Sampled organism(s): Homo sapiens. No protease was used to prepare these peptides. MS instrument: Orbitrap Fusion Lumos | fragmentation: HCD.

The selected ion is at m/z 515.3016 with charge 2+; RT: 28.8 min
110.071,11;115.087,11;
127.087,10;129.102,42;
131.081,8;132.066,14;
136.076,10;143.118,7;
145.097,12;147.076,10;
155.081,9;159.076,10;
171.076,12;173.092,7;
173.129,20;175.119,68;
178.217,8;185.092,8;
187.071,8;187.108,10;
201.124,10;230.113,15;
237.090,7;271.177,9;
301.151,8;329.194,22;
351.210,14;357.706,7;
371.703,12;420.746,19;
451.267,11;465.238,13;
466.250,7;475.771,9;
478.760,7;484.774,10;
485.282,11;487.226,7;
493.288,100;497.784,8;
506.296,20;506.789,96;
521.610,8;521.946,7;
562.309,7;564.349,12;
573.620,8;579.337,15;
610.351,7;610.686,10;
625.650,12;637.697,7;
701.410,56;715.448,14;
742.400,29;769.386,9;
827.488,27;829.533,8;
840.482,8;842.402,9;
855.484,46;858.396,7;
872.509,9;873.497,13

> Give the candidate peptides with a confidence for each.
TARHLYLR [high, 99%]

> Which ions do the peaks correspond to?
ion	m/z
H immonium	110.071
Y immonium	136.076
a2	145.097
b2-H2O	155.081
b2	173.092
y1	175.119
y2-NH3	271.177
b3	329.194
y5++	351.210
b6++	371.703
y6-NH3++	420.746
y3	451.267
b4	466.250
precursor-H2O++	506.296
precursor-NH3++	506.789
b5-NH3	562.309
y4	564.349
b5	579.337
y5	701.410
b6	742.400
a7	827.488
y6-NH3	840.482
b7	855.484

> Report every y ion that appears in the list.
y1, y3, y4 and y5.